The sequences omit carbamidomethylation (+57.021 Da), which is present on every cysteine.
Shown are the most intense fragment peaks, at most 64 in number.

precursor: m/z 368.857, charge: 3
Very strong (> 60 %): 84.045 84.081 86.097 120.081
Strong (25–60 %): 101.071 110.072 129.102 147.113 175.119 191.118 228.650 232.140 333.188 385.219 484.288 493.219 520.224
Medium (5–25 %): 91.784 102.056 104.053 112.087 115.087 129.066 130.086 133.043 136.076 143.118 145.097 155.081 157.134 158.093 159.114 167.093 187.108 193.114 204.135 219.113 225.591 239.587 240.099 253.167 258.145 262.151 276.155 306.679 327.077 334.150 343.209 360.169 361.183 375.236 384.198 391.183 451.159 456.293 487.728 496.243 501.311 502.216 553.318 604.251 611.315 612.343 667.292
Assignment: IRDVQCTGR
ID confidence: 0.99
Also possible: none found
Modified residues: only the fixed ones | Theoretical neutral mass: 1103.5506 Da | Explained intensity: 41% | Organism: Mus musculus | Observed mass: 1103.549 Da | Order not fixed by the main ion series: R2-D3
Fragment assignments:
  175.12 y1
  232.14 y2
  333.19 y3
  493.22 y4
  496.24 y8(2+)
  385.22 b3
  193.11 b3(2+)
  484.29 b4
  612.34 b5
  306.68 b5(2+)
  158.09 y1-NH3
  604.25 y5-NH3
  487.73 y8-NH3(2+)
  253.17 b2-NH3
  456.29 a4
  84.05 imm(Q-NH3)
  86.10 imm(L/I)
  101.07 imm(Q)
  112.09 imm(R-NH3)
  133.04 imm(C(cam))

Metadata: The sample was sourced from Mus musculus. Conditions of this sample: material: retina; genotype: Pde6b rd10 homozygous; health: retinitis pigmentosa model; time: postnatal day 38; setting: dark rearing to postnatal day 28, then cyclic light rearing for 9 days; sex: female. Protease: trypsin. Data were collected with HCD fragmentation on Q Exactive.